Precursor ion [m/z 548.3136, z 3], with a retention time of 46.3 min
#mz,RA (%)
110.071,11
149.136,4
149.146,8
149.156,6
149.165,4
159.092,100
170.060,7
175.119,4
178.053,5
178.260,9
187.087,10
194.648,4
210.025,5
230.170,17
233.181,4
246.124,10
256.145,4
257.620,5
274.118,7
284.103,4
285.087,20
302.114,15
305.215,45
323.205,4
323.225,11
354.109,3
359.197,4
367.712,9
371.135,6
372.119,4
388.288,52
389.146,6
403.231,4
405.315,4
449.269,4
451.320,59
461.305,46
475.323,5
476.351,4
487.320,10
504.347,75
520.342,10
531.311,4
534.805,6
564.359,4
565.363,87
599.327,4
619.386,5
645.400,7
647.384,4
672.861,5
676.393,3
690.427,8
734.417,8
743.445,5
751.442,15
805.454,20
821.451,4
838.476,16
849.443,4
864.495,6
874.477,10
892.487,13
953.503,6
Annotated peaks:
451.320  y1 +K(+304.21)
565.363  y2 +N
751.442  y3 +W
838.476  y4 +S
953.503  y5 +D
504.347  b2 +AK(+304.21)
690.427  b3 +W
805.454  b4 +D
403.231  b4^2
892.487  b5 +S
734.417  y3-NH3
367.712  y3-NH3^2
821.451  y4-NH3
487.320  b2-NH3
874.477  b5-H2O
476.351  a2
864.495  a5
246.124  int SW-CO
274.118  int SW
302.114  int WD
371.135  int WDS-H2O
389.146  int WDS
619.386  int K(+304.21)W
159.092  W immonium
305.215  cleaved tag
Likeliest peptide: AK(+304.21)WDSWNK(+304.21) - 99%
PTMs: a TMTpro tag on K2 and a TMTpro tag on K8; Bonds covered: 6 of 7; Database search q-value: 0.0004; Measured neutral mass: 1641.919 Da; Order not fixed by the main ion series: A1-K2

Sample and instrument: Species: Mus musculus. Experimental condition: material: heart. Protease for the digest: trypsin. Peptides were fragmented with HCD and the spectra were recorded on Orbitrap Fusion Lumos.